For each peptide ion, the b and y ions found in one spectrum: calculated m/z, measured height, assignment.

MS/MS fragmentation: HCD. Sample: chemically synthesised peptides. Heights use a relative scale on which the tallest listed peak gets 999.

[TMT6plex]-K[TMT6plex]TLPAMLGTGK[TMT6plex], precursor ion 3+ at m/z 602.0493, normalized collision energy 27
267.676	30	y3++
294.218	20	b1++
344.742	60	b2++
352.729	30	y5++
376.276	70	y1
401.284	679	b3++
418.249	20	y6++
433.297	220	y2
449.810	30	b4++
485.328	230	b5++
502.294	130	y8++
534.345	170	y3
550.849	589	b6++
558.836	30	y9++
591.366	819	y4
607.391	999	b7++
635.901	350	b8++
686.425	190	b9++
704.450	180	y5
714.936	20	b10++
801.560	90	b3
835.491	40	y6
906.528	20	y7
969.650	20	b5
1003.581	190	y8
1100.690	30	b6

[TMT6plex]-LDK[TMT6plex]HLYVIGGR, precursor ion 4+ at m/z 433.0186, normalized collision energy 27
175.119	30	y1
201.627	20	y4++
289.162	210	y3
318.204	270	b4+++
332.692	10	y6++
355.899	300	b5+++
389.235	10	y7++
402.246	400	y4
408.273	210	b3++
410.253	310	b6+++
424.598	70	y9+++
443.276	120	b7+++
458.281	90	b2
476.803	999	b4++
501.314	350	y5
533.345	260	b5++
614.876	90	b6++
664.378	190	y6
777.462	20	y7

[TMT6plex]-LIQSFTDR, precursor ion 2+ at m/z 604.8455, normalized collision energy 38
175.119	999	y1
290.146	30	y2
343.254	669	b1
391.194	30	y3
456.338	300	b2
584.397	300	b3
625.294	90	y5
671.429	350	b4
753.353	180	y6
818.497	170	b5
866.437	320	y7
919.545	90	b6
1034.572	320	b7

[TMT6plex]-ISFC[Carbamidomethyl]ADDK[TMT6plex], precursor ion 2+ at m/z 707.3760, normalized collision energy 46
343.254	909	b1
376.276	999	y1
430.286	739	b2
491.303	380	y2
577.355	160	b3
606.330	110	y3
677.367	80	y4
737.385	110	b4
808.422	20	b5
837.397	50	y5
923.449	60	b6
984.466	20	y6
1038.476	30	b7
1071.498	40	y7

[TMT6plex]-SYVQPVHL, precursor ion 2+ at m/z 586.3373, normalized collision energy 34
269.161	739	y2
317.202	40	b1
368.229	20	y3
465.282	80	y4
480.266	190	b2
520.790	110	b7++
579.334	400	b3
707.393	999	b4
804.445	140	b5
903.514	579	b6

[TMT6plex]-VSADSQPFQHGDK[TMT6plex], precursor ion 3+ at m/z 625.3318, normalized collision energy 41
329.239	270	b1
343.195	260	y4++
376.276	669	y1
416.271	200	b2
480.759	20	y6++
487.308	230	b3
491.303	180	y2
548.324	929	y3
602.335	999	b4
685.383	430	y4
689.367	370	b5
813.442	50	y5
817.425	689	b6
914.478	40	b7
960.510	50	y6
1057.563	50	y7
1061.547	40	b8
1189.605	20	b9

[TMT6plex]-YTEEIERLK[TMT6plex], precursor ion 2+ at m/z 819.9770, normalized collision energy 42
376.276	999	y1
393.234	869	b1
444.297	60	y5++
489.360	549	y2
494.281	310	b2
508.819	80	y6++
573.340	30	y7++
575.801	140	b7++
623.324	450	b3
623.864	20	y8++
632.343	20	b8++
645.461	440	y3
752.366	739	b4
774.503	80	y4
865.450	270	b5
887.588	230	y5
994.493	260	b6
1016.630	200	y6
1145.673	120	y7
1150.594	80	b7
1246.720	270	y8
1263.678	30	b8

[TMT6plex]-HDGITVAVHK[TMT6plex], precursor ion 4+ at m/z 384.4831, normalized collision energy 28
184.118	260	b1++
241.632	380	b2++
257.171	999	y2++
270.142	619	b3++
295.190	30	y6+++
306.705	240	y3++
326.684	70	b4++
342.224	480	y4++
367.229	280	b1
376.276	639	y1
377.208	220	b5++
391.758	250	y5++
426.742	80	b6++
442.282	599	y6++
462.261	80	b7++
482.256	90	b2
498.824	50	y7++
513.335	490	y2
527.335	50	y8++
539.278	360	b3
584.848	10	y9++
612.403	80	y3
652.362	50	b4
683.440	90	y4
753.409	30	b5
852.478	10	b6
923.515	30	b7

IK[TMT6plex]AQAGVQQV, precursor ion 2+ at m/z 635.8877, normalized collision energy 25
246.145	460	y2
374.203	330	y3
449.290	240	b7++
471.349	130	b2
513.319	450	b8++
530.293	120	y5
577.348	639	b9++
670.445	190	b4
741.482	300	b5
798.503	170	b6
800.426	100	y8
897.572	999	b7
1025.630	609	b8